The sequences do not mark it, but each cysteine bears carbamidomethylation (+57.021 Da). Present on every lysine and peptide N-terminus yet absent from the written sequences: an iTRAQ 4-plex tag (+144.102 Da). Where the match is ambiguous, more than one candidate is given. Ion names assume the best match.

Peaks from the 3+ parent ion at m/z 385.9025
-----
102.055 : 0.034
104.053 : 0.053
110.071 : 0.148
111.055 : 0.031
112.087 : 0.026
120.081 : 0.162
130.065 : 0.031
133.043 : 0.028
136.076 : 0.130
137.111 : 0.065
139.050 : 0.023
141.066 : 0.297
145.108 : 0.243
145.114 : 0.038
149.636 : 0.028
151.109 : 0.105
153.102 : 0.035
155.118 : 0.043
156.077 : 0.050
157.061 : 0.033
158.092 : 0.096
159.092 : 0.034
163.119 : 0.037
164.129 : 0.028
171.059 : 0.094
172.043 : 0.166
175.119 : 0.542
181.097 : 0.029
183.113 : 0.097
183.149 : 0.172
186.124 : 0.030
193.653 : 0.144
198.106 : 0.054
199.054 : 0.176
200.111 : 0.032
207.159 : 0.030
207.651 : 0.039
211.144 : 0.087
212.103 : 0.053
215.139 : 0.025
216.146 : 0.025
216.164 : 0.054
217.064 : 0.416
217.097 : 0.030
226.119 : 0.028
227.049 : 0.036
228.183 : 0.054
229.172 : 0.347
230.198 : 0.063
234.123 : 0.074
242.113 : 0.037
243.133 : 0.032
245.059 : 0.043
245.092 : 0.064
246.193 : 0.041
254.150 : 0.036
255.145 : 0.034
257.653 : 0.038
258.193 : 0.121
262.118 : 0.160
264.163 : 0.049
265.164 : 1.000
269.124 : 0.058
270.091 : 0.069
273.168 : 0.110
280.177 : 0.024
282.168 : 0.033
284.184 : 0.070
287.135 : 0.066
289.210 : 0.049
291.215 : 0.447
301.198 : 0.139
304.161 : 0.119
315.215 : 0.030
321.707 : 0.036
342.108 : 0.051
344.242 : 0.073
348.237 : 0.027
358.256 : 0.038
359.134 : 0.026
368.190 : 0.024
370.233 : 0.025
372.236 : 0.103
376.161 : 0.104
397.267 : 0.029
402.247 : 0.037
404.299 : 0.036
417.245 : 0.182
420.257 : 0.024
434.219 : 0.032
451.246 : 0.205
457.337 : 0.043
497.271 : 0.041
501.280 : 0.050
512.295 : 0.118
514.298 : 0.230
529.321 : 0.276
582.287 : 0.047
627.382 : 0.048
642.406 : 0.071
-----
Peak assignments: 102.055 (imm(E)) | 112.087 (imm(R-NH3)) | 145.108 (tag ion) | 151.109 (b1++) | 158.092 (y1-NH3+) | 175.119 (y1+) | 207.651 (b2++) | 257.653 (y4++) | 265.164 (b3++) | 287.135 (y2-NH3+) | 304.161 (y2+) | 321.707 (b4++) | 370.233 (b5++) | 397.267 (b2-NH3+) | 417.245 (y3+) | 497.271 (y4-NH3+) | 512.295 (b3-NH3+) | 514.298 (y4+) | 529.321 (b3+) | 627.382 (y5+) | 642.406 (b4+)
Putative peptide: RLDLPIER
P(correct): 99%
PTMs: only the fixed ones | Elemental formula: C48[13C]3H90N15[15N]O14 | Precursor mass error: -3.2 ppm | Explained intensity: 35% | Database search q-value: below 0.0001 | Protein: CTP synthase 1 (Ctps1, P70698) | Organism: Mus musculus | Precursor neutral mass: 1154.686 Da | Order not fixed by the main ion series: none

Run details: The sample is from Mus musculus. The sample: material: sperm; itraq mix: Cmtm4 knockout and wild type. Peptides were generated by digestion with trypsin. Instrument = Q Exactive.